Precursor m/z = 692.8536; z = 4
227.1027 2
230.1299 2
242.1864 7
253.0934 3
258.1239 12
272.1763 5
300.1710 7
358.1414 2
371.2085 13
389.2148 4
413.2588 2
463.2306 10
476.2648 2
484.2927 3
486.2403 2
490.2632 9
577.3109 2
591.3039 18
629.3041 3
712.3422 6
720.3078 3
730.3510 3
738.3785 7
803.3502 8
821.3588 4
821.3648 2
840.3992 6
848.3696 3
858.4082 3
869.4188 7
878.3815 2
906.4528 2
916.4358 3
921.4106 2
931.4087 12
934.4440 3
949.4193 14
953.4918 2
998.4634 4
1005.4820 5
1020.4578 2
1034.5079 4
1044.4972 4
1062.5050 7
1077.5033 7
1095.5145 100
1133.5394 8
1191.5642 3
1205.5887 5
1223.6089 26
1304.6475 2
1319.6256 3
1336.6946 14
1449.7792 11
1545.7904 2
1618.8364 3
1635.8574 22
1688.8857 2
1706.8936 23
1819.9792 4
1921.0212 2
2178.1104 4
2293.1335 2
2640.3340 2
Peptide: GAPLHDPC(+57.02)TIAWLLKPEMFTTVDR
Confidence: 99%
Chemical formula: C125H194N32O35S2; Monoisotopic mass: 2767.3826 Da; Cleavages seen: 15 of 23; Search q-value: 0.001; From protein: Pyrimidine-specific ribonucleoside hydrolase RihA (rihA, A0A7H8UMV0); Species: Enterobacter cloacae; Measured neutral mass: 2767.385 Da; Residues whose order the peaks leave open: G1-A2, P3-H5, D6-C8, F19-T20, V22-R24
Annotated peaks:
227.1027 2 int PE
230.1299 2 int AW-CO
242.1864 7 int LK
253.0934 3 int HD
258.1239 12 int AW
272.1763 5 int WL-CO
300.1710 7 int WL
358.1414 2 int PEM
371.2085 13 y3-H2O+
389.2148 4 y3+
413.2588 2 n/a
463.2306 10 int PLHD
476.2648 2 b5+
484.2927 3 int IAWL
486.2403 2 int KPEM
490.2632 9 y4+
577.3109 2 n/a
591.3039 18 n/a
629.3041 3 n/a
712.3422 6 n/a
720.3078 3 n/a
730.3510 3 n/a
738.3785 7 y6+
803.3502 8 n/a
821.3588 4 n/a
821.3648 2 n/a
840.3992 6 n/a
848.3696 3 b8+
858.4082 3 n/a
869.4188 7 y7+
878.3815 2 n/a
906.4528 2 n/a
916.4358 3 n/a
921.4106 2 n/a
931.4087 12 b9-H2O+
934.4440 3 n/a
949.4193 14 b9+
953.4918 2 n/a
998.4634 4 y8+
1005.4820 5 n/a
1020.4578 2 n/a
1034.5079 4 a10+
1044.4972 4 b10-H2O+
1062.5050 7 b10+
1077.5033 7 y9-H2O+
1095.5145 100 y9+
1133.5394 8 b11+
1191.5642 3 n/a
1205.5887 5 y10-H2O+
1223.6089 26 y10+
1304.6475 2 n/a
1319.6256 3 b12+
1336.6946 14 y11+
1449.7792 11 y12+
1545.7904 2 b14+
1618.8364 3 y13-NH3+
1635.8574 22 y13+
1688.8857 2 y14-H2O+
1706.8936 23 y14+
1819.9792 4 y15+
1921.0212 2 y16+
2178.1104 4 n/a
2293.1335 2 y19+
2640.3340 2 y22+

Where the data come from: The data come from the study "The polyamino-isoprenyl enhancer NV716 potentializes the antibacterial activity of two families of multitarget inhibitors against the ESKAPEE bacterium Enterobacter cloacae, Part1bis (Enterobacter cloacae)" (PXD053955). The analysed material came from Enterobacter cloacae. Recorded for this sample: strain: ATCC 23355; material: cell lysate; extract: streptavidin enrichment of click-labelled proteins. Peptides were produced with trypsin as the protease. Spectra from Q Exactive Plus. Processing: isotope clusters collapsed and converted to charge 1; other peaks left as measured.